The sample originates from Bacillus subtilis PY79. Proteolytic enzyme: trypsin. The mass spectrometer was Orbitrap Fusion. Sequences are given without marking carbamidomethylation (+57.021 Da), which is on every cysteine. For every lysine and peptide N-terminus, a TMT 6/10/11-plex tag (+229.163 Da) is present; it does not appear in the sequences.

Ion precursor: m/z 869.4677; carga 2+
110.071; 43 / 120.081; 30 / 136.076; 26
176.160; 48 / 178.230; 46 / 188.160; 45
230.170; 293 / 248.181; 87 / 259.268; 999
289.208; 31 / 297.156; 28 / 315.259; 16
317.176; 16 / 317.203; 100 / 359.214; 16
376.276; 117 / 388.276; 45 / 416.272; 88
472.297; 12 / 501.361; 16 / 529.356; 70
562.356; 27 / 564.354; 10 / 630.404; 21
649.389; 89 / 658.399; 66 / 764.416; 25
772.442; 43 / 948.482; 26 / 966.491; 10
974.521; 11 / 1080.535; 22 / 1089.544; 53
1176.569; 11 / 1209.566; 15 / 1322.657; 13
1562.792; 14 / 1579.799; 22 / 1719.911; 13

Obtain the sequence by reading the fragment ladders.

Given a precursor m/z of 869.4677 and a charge of 2+, the neutral mass equals 1736.921 Da.

Starting from water plus a proton (19.018), the y series reads from the C-terminus:
y1 376.276: +357.258 = K(+229.16)
y2 562.356: +186.080 = W
y3 649.389: +87.033 = S
y4 764.416: +115.027 = D
y ion 966.491: +202.075 = possibly A + M, or D + S (order not shown)
y ion 1080.535: +114.044 = N
y ion 1209.566: +129.031 = E
y ion 1322.657: +113.091 = L/I
From the final y ion to the whole peptide (MH+): 415.27 = possibly S + V, after taking off the terminal +229.16 (order not shown)

Reading from the N-terminal end, the b series starts at a proton (1.007):
b1 317.203: +316.196 = S with the terminal +229.16
b2 416.272: +99.069 = V
b3 529.356: +113.084 = L/I
b4 658.399: +129.043 = E
b5 772.442: +114.043 = N
b ion 974.521: +202.079 = possibly A + M, or T + T (order not shown)
b ion 1089.544: +115.023 = D
b ion 1176.569: +87.025 = S
From the end of the b ladder to the whole peptide (MH+, less water): 543.35 = possibly K(+229.16) + W (order not shown)

Reading, N- to C-terminus: SVLEN[202.079 Da]DSWK (unresolved stretches are given as masses). L is written for L/I.

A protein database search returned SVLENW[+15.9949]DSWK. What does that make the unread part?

W[+15.9949] weighs 202.074, for the gap of 202.079.
The peptide's calculated mass is 1736.914 Da.

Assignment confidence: 90%
Annotation:
m/z 376.276: y1
m/z 562.356: y2
m/z 649.389: y3
m/z 764.416: y4
m/z 966.491: y5
m/z 1080.535: y6
m/z 1209.566: y7
m/z 1322.657: y8
m/z 317.203: b1
m/z 416.272: b2
m/z 529.356: b3
m/z 658.399: b4
m/z 772.442: b5
m/z 974.521: b6
m/z 1089.544: b7
m/z 1176.569: b8
m/z 948.482: y5-H2O
m/z 289.208: a1
m/z 388.276: a2
m/z 501.361: a3
m/z 630.404: a4
m/z 230.170: whole tag